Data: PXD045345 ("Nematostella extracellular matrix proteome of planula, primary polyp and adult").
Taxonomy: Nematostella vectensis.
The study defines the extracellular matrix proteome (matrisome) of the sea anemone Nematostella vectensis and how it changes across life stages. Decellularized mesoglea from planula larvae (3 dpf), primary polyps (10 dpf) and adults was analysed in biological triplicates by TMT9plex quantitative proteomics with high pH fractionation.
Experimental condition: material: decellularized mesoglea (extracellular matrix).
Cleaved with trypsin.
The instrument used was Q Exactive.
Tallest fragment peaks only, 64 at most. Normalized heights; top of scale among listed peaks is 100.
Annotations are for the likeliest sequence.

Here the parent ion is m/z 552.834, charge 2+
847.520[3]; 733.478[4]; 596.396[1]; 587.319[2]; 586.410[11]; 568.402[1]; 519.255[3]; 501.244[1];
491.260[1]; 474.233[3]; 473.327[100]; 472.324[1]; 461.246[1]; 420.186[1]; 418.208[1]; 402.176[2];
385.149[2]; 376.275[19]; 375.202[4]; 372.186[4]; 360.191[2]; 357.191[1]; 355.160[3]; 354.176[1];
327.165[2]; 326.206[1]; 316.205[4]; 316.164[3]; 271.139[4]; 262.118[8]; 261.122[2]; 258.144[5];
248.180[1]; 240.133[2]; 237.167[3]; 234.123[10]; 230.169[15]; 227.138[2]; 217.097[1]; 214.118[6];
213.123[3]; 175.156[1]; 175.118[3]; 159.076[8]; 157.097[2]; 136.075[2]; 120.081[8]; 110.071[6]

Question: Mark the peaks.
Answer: 376.28 is y1, 473.33 is y2, 586.41 is y3, 733.48 is y4, 847.52 is y5, 159.08 is b2, 258.14 is b3, 372.19 is b4, 519.26 is b5, 568.40 is y3-18, 240.13 is b3-18, 354.18 is b4-18, 355.16 is b4-17, 501.24 is b5-18, 491.26 is a5, 157.10 is int(GV), 214.12 is int(VN), 234.12 is int(NF-28), 262.12 is int(NF), 271.14 is int(GVN), 375.20 is int(NFL), 418.21 is int(GVNF), 120.08 is F immonium, 230.17 is intact tag

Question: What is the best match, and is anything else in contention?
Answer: TGVNFLPK(tmt)
Estimated confidence: 99%
Runners-up: -

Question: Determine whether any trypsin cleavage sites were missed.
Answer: There are none.

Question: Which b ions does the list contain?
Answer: b2, b3, b4 and b5.

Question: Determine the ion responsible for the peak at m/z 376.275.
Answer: m/z 376.275 = y1; the last residue (K), charge 1+.